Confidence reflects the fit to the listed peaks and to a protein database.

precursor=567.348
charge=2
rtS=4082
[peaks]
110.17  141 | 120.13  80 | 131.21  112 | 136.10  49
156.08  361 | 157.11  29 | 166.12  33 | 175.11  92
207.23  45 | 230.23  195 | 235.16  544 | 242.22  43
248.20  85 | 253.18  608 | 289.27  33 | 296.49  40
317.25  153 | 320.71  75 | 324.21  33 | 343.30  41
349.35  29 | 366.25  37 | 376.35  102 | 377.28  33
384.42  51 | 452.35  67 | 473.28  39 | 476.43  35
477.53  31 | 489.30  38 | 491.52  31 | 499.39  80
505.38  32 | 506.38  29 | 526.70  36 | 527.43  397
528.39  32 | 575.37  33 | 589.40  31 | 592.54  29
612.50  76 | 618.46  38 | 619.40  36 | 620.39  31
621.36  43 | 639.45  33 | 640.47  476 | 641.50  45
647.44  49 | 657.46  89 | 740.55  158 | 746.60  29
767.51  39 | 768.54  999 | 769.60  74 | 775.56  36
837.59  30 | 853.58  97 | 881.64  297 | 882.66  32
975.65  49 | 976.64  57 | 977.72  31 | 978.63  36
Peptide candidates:
1) [TMT6plex]-SPLLQLPH 99%
Mods: a TMT 6/10/11-plex tag on the N-terminus
Theoretical neutral mass: 1132.6807 Da
Matched intensity: 69%
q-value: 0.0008
Neutral mass: 1132.681 Da
Specificity: one end was not made by the enzyme
Peak identities:
m/z 110.17: imm. H
m/z 156.08: y(1)
m/z 235.16: y(2)-H2O
m/z 253.18: y(2)
m/z 289.27: a(1)
m/z 317.25: b(1)
m/z 366.25: y(3)
m/z 499.39: a(3)
m/z 527.43: b(3)
m/z 528.39: b(3) M+1
m/z 589.40: y(5)-H2O
m/z 612.50: a(4)
m/z 640.47: b(4)
m/z 641.50: b(4) M+1
m/z 740.55: a(5)
m/z 768.54: b(5)
m/z 769.60: b(5) M+1
m/z 853.58: a(6)
m/z 881.64: b(6)
m/z 882.66: b(6) M+1
m/z 978.63: b(7)

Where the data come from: Organism(s): Homo sapiens. The digesting enzyme was trypsin. Fragmentation was carried out by HCD, with Orbitrap Fusion as the instrument. The fragment scans are low resolution (about ±0.5 m/z).